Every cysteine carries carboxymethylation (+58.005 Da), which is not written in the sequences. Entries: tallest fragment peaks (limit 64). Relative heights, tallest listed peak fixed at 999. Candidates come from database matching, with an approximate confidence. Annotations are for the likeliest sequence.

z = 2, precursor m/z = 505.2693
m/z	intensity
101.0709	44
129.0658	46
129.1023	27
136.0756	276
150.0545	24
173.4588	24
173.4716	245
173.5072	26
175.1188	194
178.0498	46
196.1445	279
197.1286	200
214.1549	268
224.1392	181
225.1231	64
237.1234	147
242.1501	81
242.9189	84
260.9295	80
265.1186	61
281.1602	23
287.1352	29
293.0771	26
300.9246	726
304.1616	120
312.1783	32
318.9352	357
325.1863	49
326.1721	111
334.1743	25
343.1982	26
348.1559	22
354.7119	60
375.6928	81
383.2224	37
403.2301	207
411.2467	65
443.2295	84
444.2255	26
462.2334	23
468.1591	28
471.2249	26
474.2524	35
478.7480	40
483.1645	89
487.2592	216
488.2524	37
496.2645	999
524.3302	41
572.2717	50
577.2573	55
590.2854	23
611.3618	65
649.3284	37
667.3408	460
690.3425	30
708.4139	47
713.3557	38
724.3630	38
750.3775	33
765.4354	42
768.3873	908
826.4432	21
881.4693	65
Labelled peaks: 175.1188 y1; 304.1616 y2; 403.2301 y3; 667.3408 y5; 334.1743 y5²⁺; 768.3873 y6; 881.4693 y7; 242.1501 b2; 343.1982 b3; 287.1352 y2-NH3; 649.3284 y5-H2O; 750.3775 y6-H2O; 375.6928 y6-H2O²⁺; 224.1392 b2-H2O; 225.1231 b2-NH3; 325.1863 b3-H2O; 326.1721 b3-NH3; 488.2524 b4-H2O; 590.2854 b5-NH3; 101.0709 a1; 214.1549 a2; 496.2645 prec-H2O²⁺; 237.1234 internal TY-CO; 265.1186 internal TY; 136.0756 imm. Y
Peptide: QLTYTVER - secure
Mods: none | Mass error: +0.0 ppm | Matched intensity: 57% | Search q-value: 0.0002 | Observed mass: 1008.524 Da

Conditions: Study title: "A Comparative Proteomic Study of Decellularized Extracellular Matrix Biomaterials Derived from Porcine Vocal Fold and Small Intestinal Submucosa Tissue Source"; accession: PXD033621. The analysed material came from Sus scrofa. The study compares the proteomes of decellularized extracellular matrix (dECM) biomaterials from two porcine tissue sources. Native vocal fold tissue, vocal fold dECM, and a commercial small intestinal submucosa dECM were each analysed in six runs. Vocal fold dECM made by NaCl lysis, nuclease and isopropanol washes, then cryomilling. Lysates run as a single stacking gel band, reduced with DTT, alkylated with iodoacetic acid, trypsin digested. Nano-LC C18 3 h gradient, Orbitrap Fusion, HCD top speed. The sample: material: vocal fold; treatment: decellularized. Enzymatic digestion was performed using trypsin. Spectra from Orbitrap Fusion.